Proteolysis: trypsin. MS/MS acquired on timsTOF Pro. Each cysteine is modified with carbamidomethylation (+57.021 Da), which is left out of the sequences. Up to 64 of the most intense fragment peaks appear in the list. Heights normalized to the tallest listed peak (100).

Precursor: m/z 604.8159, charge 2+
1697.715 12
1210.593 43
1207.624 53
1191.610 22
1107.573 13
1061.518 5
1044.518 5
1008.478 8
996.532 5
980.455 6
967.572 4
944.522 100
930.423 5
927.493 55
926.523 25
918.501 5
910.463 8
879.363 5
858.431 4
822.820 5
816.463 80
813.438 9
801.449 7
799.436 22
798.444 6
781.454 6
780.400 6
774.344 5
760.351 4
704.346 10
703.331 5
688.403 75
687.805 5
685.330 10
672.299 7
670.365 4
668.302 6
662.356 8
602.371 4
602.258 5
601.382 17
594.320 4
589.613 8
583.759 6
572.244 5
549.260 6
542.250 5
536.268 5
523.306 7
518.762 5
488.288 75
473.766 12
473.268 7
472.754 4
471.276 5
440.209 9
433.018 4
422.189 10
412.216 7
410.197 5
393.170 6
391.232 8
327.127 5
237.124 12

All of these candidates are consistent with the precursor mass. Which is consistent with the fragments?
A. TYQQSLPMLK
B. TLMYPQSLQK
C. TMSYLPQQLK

The answer is A, TYQQSLPMLK.

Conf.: 99%
Annotated peaks:
237.12  a2
391.23  y3
393.17  b3
488.29  y4
601.38  y5
688.40  y6
703.33  b6-H2O
798.44  y7-H2O
799.44  y7-NH3
816.46  y7
926.52  y8-H2O
927.49  y8-NH3
944.52  y8
1044.52  b9-H2O
1107.57  y9